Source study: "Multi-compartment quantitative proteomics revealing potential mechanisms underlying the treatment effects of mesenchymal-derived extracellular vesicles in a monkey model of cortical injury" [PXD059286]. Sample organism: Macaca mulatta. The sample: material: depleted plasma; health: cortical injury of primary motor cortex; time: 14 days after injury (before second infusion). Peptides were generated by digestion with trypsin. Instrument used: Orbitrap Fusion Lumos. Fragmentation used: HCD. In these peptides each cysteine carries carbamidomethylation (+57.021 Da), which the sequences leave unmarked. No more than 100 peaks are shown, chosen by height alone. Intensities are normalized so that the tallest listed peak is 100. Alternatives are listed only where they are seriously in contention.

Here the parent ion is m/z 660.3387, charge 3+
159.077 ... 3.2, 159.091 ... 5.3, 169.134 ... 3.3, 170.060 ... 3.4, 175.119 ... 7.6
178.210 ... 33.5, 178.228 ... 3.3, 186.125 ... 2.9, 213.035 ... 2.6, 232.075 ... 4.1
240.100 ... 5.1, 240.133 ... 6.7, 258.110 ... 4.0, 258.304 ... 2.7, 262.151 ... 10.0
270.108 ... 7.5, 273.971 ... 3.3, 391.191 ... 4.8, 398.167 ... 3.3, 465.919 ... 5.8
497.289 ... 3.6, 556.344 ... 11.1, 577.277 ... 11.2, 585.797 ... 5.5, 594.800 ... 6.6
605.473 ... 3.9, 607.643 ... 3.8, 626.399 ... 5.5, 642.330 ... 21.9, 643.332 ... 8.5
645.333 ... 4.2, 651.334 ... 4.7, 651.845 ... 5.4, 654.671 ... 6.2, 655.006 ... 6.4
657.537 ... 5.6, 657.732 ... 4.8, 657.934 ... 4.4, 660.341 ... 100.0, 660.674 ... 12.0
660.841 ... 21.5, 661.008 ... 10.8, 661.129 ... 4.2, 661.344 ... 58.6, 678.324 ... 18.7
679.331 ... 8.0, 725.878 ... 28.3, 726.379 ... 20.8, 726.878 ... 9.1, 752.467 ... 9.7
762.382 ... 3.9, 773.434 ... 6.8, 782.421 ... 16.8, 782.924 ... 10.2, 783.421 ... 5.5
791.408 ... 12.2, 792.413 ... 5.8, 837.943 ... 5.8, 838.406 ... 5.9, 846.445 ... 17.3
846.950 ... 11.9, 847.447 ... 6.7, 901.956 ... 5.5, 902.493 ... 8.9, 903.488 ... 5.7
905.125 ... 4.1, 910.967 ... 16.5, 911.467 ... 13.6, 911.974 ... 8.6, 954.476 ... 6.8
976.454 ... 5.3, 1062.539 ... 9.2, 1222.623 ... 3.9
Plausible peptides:
1. GTEQLPRDKYLTWESR	very high, 99%
Modified residues: none
Molecular formula: C87H135N25O28
Calculated mass: 1977.9908 Da
Precursor mass error: +1.7 ppm
Intensity explained: 62%
Backbone bonds with an ion: 11 of 15
Neutral mass: 1977.994 Da
Stretches of unproven order: G1-T2, Q4-L5, P6-R7, D8-K9
Explained peaks: b2 = 159.077, immonium W = 159.091, y1 = 175.119, internal EQ-H2O = 240.100, internal EQ = 258.110, y2 = 262.151, b3-H2O = 270.108, y3 = 391.191, b4-H2O = 398.167, y4 = 577.277, b10-H2O++ = 585.797, b10++ = 594.800, b11-H2O++ = 642.330, b11++ = 651.334, precursor-NH3+++ = 654.671, precursor-NH3+++ isotope = 655.006, precursor+++ = 660.341, precursor+++ isotope = 660.674, precursor+++ 2nd isotope = 661.008, y5 = 678.324, y5 isotope = 679.331, y11++ = 725.878, y11++ isotope = 726.379, y11++ 2nd isotope = 726.878, internal PRDKYL = 773.434, b7 = 782.421, b7 isotope = 783.421, y6 = 791.408, y6 isotope = 792.413, y13-NH3++ = 837.943, y13++ = 846.445, y13++ isotope = 846.950, y13++ 2nd isotope = 847.447, y14-H2O++ = 901.956, y14++ = 910.967, y14++ isotope = 911.467, y14++ 2nd isotope = 911.974, y7 = 954.476